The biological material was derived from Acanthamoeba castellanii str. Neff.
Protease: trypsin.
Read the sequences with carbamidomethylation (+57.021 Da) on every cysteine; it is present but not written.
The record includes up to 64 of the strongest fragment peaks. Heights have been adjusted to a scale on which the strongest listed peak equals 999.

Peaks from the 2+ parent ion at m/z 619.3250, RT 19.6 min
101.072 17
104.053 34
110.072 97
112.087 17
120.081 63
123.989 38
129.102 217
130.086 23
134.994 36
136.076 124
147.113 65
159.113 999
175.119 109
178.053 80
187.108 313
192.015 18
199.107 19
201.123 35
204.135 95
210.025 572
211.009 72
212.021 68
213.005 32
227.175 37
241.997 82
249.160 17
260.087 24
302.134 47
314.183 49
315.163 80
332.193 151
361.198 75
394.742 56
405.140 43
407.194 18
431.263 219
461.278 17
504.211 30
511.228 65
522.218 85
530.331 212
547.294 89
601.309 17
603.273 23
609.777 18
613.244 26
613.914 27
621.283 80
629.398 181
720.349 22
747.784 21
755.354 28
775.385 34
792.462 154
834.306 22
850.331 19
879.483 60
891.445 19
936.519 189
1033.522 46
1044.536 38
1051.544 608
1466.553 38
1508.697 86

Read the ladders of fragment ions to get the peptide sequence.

With m/z 619.3250 and charge 2+, the precursor has a neutral mass of 1236.635 Da.

y ladder (C-terminus first), start = water + proton (19.018):
y1 147.113: +128.095 = K
y2 204.135: +57.022 = G
y3 332.193: +128.058 = Q
y4 431.263: +99.070 = V
y5 530.331: +99.068 = V
y6 629.398: +99.067 = V
y7 792.462: +163.064 = Y
y9 936.519: +144.057 = perhaps G + S (order unknown)
y10 1051.544: +115.025 = D
The whole peptide (MH+) lies 186.10 above the last y ion, matching perhaps W, or S + V (order unknown)

From a start of one proton (1.007), the b ions read from the N-terminal end:
b2 187.108: +186.101 = perhaps S + V (order unknown)
b3 302.134: +115.026 = D

From these steps alone: [186.101]D[144.057]YVVVQGK.

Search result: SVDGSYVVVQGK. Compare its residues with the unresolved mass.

186.101 Da is SV, whose residues add up to 186.100.
144.057 Da is GS, whose residues add up to 144.053.
The whole peptide comes to 1236.635 Da, against 1236.635 measured.

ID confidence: 99%
Annotation: imm Q (101.07) | y1-H2O+ (129.10) | y1-NH3+ (130.09) | imm Y (136.08) | y1+ (147.11) | a2+ (159.11) | b2+ (187.11) | y2+ (204.14) | internal-DGS (260.09) | b3+ (302.13) | y3-H2O+ (314.18) | y3-NH3+ (315.16) | y3+ (332.19) | internal-GSYV (407.19) | y4+ (431.26) | internal-YVVV (461.28) | y5+ (530.33) | y6+ (629.40) | y7+ (792.46) | y9+ (936.52) | y10-H2O+ (1033.52) | y10+ (1051.54)